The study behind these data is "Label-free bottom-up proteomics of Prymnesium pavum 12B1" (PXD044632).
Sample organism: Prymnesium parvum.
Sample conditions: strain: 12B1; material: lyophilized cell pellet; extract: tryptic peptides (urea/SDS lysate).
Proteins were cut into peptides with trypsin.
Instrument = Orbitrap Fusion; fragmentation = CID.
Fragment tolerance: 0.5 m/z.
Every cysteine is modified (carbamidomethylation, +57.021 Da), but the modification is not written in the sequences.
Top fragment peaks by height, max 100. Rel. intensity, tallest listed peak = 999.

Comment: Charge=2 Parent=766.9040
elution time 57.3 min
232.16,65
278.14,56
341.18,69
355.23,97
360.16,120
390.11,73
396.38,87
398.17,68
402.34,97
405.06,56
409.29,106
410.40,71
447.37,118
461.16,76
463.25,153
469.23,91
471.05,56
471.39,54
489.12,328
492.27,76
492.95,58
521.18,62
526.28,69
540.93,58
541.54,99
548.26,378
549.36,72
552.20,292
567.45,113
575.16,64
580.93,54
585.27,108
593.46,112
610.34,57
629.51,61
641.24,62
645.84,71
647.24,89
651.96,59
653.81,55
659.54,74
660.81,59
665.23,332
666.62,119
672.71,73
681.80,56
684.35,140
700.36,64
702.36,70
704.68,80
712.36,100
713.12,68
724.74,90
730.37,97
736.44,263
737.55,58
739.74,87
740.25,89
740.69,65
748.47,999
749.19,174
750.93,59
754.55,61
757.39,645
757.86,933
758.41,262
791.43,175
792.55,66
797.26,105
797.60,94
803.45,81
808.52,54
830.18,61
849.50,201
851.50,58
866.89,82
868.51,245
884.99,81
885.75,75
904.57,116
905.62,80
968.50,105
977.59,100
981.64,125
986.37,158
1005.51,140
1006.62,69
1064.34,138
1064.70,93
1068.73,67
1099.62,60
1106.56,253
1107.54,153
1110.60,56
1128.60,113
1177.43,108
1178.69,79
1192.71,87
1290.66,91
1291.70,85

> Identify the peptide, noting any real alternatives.
  VLQQSQIALM(ox)TER (secure, 99%)

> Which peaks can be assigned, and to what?
341.18: b3
405.06: y3
469.23: b4
489.12: y8++
552.20: y4
647.24: y5-H2O
660.81: y11++
665.23: y5
684.35: b6
736.44: y6
737.55: y6 isotope
757.86: p-H2O++
797.60: b7
849.50: y7
851.50: b8-NH3
868.51: b8
977.59: y8
981.64: b9
1064.34: y9
1110.60: b10-H2O
1128.60: b10
1192.71: y10